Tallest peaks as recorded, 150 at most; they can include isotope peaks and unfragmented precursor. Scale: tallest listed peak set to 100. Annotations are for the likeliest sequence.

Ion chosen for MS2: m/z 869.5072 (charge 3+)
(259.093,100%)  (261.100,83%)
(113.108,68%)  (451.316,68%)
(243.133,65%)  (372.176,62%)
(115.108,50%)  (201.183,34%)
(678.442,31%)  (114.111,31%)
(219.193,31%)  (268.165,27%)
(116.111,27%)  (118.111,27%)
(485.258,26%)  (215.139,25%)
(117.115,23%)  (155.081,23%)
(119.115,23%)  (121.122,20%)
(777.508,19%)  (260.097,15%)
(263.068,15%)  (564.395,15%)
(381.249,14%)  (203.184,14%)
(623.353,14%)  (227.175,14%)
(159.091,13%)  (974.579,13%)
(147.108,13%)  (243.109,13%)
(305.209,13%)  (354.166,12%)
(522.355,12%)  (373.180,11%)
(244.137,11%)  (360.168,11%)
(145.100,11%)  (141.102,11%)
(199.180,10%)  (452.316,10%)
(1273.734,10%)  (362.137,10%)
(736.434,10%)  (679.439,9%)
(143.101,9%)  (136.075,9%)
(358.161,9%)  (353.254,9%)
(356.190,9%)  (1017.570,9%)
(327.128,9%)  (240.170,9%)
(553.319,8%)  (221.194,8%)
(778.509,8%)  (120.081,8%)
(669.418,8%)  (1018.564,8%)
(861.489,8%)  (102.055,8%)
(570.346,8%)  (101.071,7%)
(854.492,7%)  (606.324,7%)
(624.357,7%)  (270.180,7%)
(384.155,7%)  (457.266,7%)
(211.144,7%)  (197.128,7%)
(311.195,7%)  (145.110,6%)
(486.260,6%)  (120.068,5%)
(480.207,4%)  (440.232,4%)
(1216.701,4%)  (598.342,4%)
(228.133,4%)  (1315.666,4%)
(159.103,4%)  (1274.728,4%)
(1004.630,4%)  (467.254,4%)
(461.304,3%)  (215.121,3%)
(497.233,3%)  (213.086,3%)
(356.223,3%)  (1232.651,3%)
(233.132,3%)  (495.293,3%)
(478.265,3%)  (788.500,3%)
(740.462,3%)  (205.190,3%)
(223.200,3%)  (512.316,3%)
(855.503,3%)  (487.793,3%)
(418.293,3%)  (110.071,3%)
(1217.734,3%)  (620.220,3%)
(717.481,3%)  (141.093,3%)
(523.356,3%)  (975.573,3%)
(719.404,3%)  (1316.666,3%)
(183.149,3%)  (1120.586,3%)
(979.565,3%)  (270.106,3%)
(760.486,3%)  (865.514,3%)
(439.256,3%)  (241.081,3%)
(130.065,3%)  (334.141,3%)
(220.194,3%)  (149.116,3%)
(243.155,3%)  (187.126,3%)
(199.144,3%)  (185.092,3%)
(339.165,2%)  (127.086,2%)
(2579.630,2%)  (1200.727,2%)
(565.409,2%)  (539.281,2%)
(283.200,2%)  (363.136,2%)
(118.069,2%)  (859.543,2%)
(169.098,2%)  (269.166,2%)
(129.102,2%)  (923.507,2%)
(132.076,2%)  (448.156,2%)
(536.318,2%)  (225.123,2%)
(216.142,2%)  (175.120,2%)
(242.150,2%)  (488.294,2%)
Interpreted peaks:
451.32 → y1
564.40 → y2
678.44 → y3
777.51 → y4
1004.63 → y6
1216.70 → y8
1273.73 → y9
243.13 → b2
372.18 → b3
485.26 → b4
598.34 → b5
760.49 → y4-NH3
225.12 → b2-H2O
354.17 → b3-H2O
467.25 → b4-H2O
215.14 → a2
457.27 → a4
570.35 → a5
268.17 → internal LPG
270.11 → internal GPD
327.13 → internal PDN
356.19 → internal INQ
381.25 → internal LLPG
495.29 → internal PGIIN
539.28 → internal PDNLV
101.07 → immonium Q
102.06 → immonium E
305.21 → whole tag
113.11 → reporter
114.11 → reporter
115.11 → reporter
116.11 → reporter
117.12 → reporter
118.11 → reporter
119.12 → reporter
121.12 → reporter
216.14 → a2 M+1
244.14 → b2 M+1
269.17 → internal LPG M+1
373.18 → b3 M+1
452.32 → y1 M+1
486.26 → b4 M+1
679.44 → y3 M+1
778.51 → y4 M+1
1274.73 → y9 M+1
What it could be:
#1 LEELLPGIINQLGPDNLVNLK[iTRAQ8plex] | 99%
Modifications: an iTRAQ 8-plex tag on K21; Elemental formula: C111[13C]7H200N29[15N]O35; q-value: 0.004

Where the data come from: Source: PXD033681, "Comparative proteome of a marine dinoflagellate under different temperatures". Material from Prorocentrum donghaiense was analysed. Experimental condition: material: cells; medium: K medium in filtered seawater (30 psu); itraq mix: 19, 22, 25 and 28 °C, two biological replicates each. Digestion was done with trypsin. Data were collected with HCD fragmentation on Q Exactive.